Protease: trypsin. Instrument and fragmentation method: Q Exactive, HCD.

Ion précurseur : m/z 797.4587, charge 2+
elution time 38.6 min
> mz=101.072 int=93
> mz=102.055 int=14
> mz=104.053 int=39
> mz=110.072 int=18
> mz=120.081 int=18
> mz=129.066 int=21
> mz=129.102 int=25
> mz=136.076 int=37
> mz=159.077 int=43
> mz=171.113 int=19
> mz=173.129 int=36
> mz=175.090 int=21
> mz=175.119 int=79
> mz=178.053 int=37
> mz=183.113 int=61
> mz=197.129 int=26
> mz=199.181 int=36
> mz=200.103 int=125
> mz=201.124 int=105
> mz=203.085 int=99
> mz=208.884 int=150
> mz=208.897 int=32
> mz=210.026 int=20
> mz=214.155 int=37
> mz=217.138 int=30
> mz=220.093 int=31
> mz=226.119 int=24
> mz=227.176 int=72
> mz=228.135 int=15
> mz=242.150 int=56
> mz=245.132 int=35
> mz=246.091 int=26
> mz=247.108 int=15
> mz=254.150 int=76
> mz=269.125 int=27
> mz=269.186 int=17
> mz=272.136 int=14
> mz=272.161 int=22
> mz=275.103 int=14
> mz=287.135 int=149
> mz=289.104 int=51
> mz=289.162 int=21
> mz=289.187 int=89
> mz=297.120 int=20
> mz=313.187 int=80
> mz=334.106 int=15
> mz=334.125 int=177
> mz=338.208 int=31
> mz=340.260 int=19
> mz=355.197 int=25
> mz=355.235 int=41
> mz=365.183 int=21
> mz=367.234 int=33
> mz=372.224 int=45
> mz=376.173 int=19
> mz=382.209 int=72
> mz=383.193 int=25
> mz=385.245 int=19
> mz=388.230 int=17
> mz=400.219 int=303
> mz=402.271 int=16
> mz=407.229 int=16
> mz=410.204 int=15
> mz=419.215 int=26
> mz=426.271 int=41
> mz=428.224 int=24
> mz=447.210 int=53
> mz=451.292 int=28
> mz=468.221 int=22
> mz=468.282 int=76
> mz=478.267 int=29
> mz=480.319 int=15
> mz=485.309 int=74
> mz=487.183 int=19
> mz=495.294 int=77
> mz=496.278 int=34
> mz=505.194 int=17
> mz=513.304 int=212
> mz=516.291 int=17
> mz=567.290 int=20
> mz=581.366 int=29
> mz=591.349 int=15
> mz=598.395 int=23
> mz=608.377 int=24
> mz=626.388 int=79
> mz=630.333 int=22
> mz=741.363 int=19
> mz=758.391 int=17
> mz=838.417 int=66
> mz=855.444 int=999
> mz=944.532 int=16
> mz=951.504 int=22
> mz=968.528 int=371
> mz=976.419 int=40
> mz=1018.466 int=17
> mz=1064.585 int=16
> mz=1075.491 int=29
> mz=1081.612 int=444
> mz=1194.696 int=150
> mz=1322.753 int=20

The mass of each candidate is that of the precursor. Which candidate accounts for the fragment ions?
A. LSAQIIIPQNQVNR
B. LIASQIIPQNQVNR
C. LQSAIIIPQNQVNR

Answer: A
Matched b and y ions per candidate: 17 for A, 14 for B and 15 for C.

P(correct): 99%
Ions assigned:
immonium Q 101.072
int(SA) 159.077
a2 173.129
y1 175.119
b2-H2O 183.113
int(II-CO) 199.181
int(AQ) 200.103
b2 201.124
int(QI-CO) 214.155
int(PQ) 226.119
int(II) 227.176
int(QV) 228.135
int(QI) 242.150
b3-H2O 254.150
int(SAQ-H2O) 269.125
y2-NH3 272.136
b3 272.161
int(SAQ) 287.135
y2 289.162
int(AQI) 313.187
int(III) 340.260
int(QII) 355.235
a4 372.224
b4-H2O 382.209
b4-NH3 383.193
y3 388.230
b4 400.219
int(AQII) 426.271
y7(2+) 428.224
int(PQNQ) 468.221
a5 485.309
b5-H2O 495.294
b5-NH3 496.278
b5 513.304
y4 516.291
int(PQNQV) 567.290
a6 598.395
b6-H2O 608.377
b6 626.388
y5 630.333
y6-NH3 741.363
y6 758.391
y7-NH3 838.417
y7 855.444
y8-NH3 951.504
y8 968.528
y9-NH3 1064.585
y9 1081.612
y10 1194.696
y11 1322.753